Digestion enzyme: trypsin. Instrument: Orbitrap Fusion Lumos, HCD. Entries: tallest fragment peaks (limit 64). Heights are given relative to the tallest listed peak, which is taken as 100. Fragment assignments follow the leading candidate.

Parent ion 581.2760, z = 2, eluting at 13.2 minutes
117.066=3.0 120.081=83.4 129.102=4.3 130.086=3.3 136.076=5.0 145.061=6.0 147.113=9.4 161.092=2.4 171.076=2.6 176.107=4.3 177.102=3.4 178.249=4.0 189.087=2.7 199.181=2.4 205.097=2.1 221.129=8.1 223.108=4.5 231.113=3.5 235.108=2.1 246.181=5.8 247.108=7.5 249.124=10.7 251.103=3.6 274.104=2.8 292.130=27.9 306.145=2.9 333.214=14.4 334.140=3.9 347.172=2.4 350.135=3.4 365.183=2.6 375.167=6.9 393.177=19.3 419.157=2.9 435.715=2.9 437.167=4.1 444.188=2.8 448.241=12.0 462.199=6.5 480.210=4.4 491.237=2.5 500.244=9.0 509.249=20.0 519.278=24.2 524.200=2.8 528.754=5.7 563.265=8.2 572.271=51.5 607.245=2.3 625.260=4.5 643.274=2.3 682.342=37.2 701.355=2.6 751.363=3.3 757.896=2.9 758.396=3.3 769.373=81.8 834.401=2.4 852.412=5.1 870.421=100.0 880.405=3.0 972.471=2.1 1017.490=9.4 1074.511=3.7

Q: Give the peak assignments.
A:
147.11 y(1) +K
246.18 y(2) +V
333.21 y(3) +S
448.24 y(4) +D
519.28 y(5) +A
682.34 y(6) +Y
480.21 b(5)
643.27 b(6) +Y
129.10 y(1)-H2O
130.09 y(1)-NH3
462.20 b(5)-H2O
625.26 b(6)-H2O
572.27 prec-H2O++
274.10 internal ADS
350.14 internal YAD
437.17 internal YADS
136.08 Imm-Y

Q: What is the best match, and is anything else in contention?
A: GGTTYYADSVK [confident, 99%]

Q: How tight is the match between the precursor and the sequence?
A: Error in ppm: +2.1 (calculated m/z 581.2748).